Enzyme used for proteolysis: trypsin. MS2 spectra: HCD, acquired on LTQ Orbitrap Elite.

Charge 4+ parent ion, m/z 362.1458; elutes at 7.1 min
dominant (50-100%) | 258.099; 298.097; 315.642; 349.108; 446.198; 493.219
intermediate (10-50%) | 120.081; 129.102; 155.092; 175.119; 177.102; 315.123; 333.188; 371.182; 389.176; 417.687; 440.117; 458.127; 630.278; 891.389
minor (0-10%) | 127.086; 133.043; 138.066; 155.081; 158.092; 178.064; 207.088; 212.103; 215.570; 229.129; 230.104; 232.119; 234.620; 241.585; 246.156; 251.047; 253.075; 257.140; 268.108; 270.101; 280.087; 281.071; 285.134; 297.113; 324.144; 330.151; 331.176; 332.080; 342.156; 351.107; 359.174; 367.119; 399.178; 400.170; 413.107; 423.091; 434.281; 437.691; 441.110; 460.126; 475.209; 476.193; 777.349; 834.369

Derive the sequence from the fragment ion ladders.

Precursor m/z 362.1458 at 4+ works out to 1444.554 Da neutral mass.

y ladder (C-terminus first), start = water + proton (19.018):
y1 175.119: +156.101 = R
y2 246.156: +71.037 = A
y3 333.188: +87.032 = S
y4 493.219: +160.031 = C(+57.02)
y5 630.278: +137.059 = H
y6 777.349: +147.071 = F
y7 834.369: +57.020 = G
y8 891.389: +57.020 = G
MH+ minus the last y ion: 554.17 = unidentified residues

b ions in order from the N-terminus, measured from a proton (1.007):
b2 298.097: +297.090 = perhaps C(+57.02) + H (order unknown)
b3 458.127: +160.030 = C(+57.02)

Between the cleavages of b 458.127 and y 891.389, by the precursor mass: 97.05 = P

Partial sequence: {297.090}C(cam)PGGFHC(cam)SAR.

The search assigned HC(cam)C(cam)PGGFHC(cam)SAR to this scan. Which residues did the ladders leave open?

297.090: HC(cam), 297.090 by calculation
Calculated mass 1444.555 Da; observed 1444.554 Da.

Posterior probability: 99%
Ions assigned:
120.081  F immonium
127.086  int PG-CO
133.043  C(cam) immonium
155.081  int PG
158.092  y1-NH3
175.119  y1
212.103  int PGG
229.129  y2-NH3
246.156  y2
257.140  int FH-CO
270.101  a2
280.087  b2-H2O
285.134  int FH
298.097  b2
315.642  y5²⁺
330.151  y9³⁺
333.188  y3
342.156  int GFH
359.174  int PGGF
389.176  y6²⁺
399.178  int GGFH
417.687  y7²⁺
440.117  b3-H2O
446.198  y8²⁺
458.127  b3
475.209  y4-H2O
476.193  y4-NH3
493.219  y4
630.278  y5
777.349  y6
834.369  y7
891.389  y8